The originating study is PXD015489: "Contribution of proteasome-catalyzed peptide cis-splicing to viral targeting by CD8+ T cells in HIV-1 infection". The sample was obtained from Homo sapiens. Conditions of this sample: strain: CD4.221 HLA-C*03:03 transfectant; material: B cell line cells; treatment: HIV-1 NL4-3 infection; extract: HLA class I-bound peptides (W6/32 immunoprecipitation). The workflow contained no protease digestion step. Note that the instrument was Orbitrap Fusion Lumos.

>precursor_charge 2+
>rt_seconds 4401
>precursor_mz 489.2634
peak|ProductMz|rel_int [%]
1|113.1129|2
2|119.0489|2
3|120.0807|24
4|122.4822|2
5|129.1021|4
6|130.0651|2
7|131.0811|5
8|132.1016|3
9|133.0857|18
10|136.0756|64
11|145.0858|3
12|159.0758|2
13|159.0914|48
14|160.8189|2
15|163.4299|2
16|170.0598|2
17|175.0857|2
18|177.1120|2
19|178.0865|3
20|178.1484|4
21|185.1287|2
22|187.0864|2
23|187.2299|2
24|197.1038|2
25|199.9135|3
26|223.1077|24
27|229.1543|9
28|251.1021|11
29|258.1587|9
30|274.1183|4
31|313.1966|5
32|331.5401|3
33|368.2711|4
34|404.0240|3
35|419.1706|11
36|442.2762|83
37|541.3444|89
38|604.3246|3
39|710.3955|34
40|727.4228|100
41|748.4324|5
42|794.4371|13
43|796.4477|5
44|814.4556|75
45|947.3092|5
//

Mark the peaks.
y1 +L = 132.1016 | y2 +P = 229.1543 | y4 +GR = 442.2762 | y5 +V = 541.3444 | y6 +W = 727.4228 | y7 +S = 814.4556 | b2 +YS = 251.1021 | y6-NH3 = 710.3955 | y7-H2O = 796.4477 | b3-H2O = 419.1706 | a2 = 223.1077 | internal-SW = 274.1183 | internal-VGR = 313.1966 | Y immonium = 136.0756 | W immonium = 159.0914

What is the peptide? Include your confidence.
- YSWVGRPL | 0.99

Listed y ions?
y1, y2, y4, y5, y6 and y7.

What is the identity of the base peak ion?
The peak at m/z 727.4228 belongs to y6, i.e. the last 6 residues (WVGRPL), charge 1+.

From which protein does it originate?
Origin recognition complex subunit 1 (ORC1, Q13415), residues 14 to 21.

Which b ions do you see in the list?
b2.